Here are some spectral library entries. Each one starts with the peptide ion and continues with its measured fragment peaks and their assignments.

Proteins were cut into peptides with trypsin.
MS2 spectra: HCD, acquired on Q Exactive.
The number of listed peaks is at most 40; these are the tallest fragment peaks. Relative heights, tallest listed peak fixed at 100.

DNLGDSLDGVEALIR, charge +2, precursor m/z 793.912
120.082,14.2
129.103,9.1
136.076,16.2
159.092,5.0
175.120,16.6 y1
178.054,5.6
181.098,4.9
185.056,4.8
201.125,5.9 internal-SL
202.083,6.8 a2
211.145,5.0
212.068,6.7 b2-H2O
213.052,6.9 b2-NH3
229.156,5.1
230.078,100.0 b2
286.141,7.7 internal-LGD
288.205,11.0 y2
292.130,7.4
315.168,9.6 a3
343.163,14.9 b3
355.163,7.5
383.158,11.1 b4-NH3
400.185,4.8 b4
401.290,7.7 y3
472.326,12.5 y4
498.186,8.4 b5-NH3
515.212,6.3 b5
601.369,24.0 y5
602.244,5.4 b6
680.293,5.9
691.174,7.6
700.438,6.1 y6
757.460,50.8 y7
872.487,69.9 y8
985.571,25.9 y9
1072.606,38.8 y10
1087.590,8.0
1187.631,23.5 y11
1244.655,70.3 y12
1297.734,16.9
Est. probability: 99%